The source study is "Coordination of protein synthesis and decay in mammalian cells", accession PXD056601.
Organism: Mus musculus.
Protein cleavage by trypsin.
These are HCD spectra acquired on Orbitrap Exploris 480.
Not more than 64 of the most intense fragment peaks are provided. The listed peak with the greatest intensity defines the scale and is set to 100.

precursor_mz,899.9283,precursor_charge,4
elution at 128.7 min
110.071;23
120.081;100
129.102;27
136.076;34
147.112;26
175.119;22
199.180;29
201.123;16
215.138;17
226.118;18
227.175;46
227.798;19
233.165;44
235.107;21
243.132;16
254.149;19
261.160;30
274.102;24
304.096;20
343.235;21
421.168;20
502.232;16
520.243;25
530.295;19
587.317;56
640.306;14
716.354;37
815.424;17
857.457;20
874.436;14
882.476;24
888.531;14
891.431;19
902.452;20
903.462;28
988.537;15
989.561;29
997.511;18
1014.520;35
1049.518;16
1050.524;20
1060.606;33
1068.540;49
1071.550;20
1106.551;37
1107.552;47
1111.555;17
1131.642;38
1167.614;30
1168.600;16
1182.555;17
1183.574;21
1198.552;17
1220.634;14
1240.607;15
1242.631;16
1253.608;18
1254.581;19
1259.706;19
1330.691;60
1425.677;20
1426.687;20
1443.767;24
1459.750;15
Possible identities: {"DGMFSESSFNSPQGVAIADNVIYVADTENHLIR": 0.90}
PTMs: none
Molecular formula: C156H238N42O54S
Calculated mass: 3595.6889 Da
Intensity explained: 29%
Protein match: NHL repeat-containing protein 2 (Nhlrc2, Q8BZW8)
Location: 270-302
Residues the ladder does not order: D1-M3, S5-V21, T27-I32
Assigned peaks:
ion	m/z
imm. H	110.071
imm. F	120.081
imm. Y	136.076
y1	175.119
y4-NH3++	261.160
b3	304.096
y7	882.476
y8	997.511
y29+++	1049.518
y9-H2O	1050.524
y9	1068.540
y10	1167.614
y11	1330.691
y12	1443.767
Probable second peptide in the scan: SADFVVEAIGDDVGTLGFSVEGPSQAK [z=3] - y1 147.112, b3 274.102, b5 520.243, y5 530.295, y6 587.317, y7 716.354, y8 815.424, y11 1106.551